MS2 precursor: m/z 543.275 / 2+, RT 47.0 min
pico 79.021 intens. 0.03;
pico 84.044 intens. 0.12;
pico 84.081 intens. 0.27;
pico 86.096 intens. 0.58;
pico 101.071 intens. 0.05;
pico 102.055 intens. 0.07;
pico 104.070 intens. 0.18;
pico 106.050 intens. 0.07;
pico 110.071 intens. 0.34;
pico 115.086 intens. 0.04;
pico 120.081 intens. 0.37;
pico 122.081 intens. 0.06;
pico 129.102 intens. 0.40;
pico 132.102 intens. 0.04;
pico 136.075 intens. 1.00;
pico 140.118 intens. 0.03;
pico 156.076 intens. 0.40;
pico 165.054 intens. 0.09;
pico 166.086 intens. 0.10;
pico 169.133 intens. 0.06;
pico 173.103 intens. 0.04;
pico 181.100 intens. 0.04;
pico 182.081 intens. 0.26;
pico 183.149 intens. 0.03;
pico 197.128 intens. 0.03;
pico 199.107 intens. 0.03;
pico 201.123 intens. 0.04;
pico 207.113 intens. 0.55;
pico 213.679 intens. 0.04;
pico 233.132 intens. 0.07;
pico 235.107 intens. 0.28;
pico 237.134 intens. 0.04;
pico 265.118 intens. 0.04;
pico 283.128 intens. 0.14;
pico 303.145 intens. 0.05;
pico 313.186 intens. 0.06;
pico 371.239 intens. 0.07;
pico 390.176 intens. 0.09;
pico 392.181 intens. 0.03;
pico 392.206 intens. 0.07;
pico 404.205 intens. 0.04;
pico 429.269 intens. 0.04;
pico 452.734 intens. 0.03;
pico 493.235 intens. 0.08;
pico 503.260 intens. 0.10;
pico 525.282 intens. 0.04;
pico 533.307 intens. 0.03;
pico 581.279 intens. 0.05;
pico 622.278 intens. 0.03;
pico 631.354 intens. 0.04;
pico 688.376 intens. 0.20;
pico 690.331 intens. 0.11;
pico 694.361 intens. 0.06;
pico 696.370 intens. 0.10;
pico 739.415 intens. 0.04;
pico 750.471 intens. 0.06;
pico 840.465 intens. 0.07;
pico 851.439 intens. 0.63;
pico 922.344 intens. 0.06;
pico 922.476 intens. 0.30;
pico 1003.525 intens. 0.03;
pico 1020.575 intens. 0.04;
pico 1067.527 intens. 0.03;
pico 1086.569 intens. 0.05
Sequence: YAYGKLSFH
Confidence: 99%
Mods: none
Elemental formula: C53H72N12O13
Theoretical neutral mass: 1084.5342 Da
Share of listed intensity explained: 64%
Source protein: FAST kinase domain-containing protein 4 (TBRG4, Q969Z0)
Residues: 300-308
Protein's organism: Homo sapiens
Precursor neutral mass: 1084.535 Da
Order not shown by the fragments: none
Matched peaks: y1+ at 156.076 | y2+ at 303.145 | y3+ at 390.176 | y4+ at 503.260 | y5+ at 631.354 | y6+ at 688.376 | y7+ at 851.439 | y8+ at 922.476 | b2+ at 235.107 | b6+ at 696.370 | b7++ at 392.206 | y8-H2O++ at 452.734 | a2+ at 207.113 | int LS at 201.123 | imm. K-NH3 at 84.081 | imm. L/I at 86.096 | imm. H at 110.071 | imm. F at 120.081 | imm. Y at 136.075

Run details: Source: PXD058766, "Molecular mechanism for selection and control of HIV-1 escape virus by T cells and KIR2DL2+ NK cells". Species in the dataset: Homo sapiens and Human immunodeficiency virus 1. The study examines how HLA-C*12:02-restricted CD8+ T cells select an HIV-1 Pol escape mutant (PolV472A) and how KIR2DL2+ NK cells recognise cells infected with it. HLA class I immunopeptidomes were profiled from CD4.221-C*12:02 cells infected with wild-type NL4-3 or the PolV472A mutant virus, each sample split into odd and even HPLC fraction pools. Conditions of this sample: strain: CD4.221-C*12:02; material: B lymphoblastoid cells; treatment: HIV-1 NL4-3 infection; genotype: virus wild type; time: 3 days post infection; extract: HLA class I peptides (W6/32 immunoprecipitation); fraction: odd fraction pool. No protease was used to prepare these peptides. Acquisition instrument: Q Exactive HF.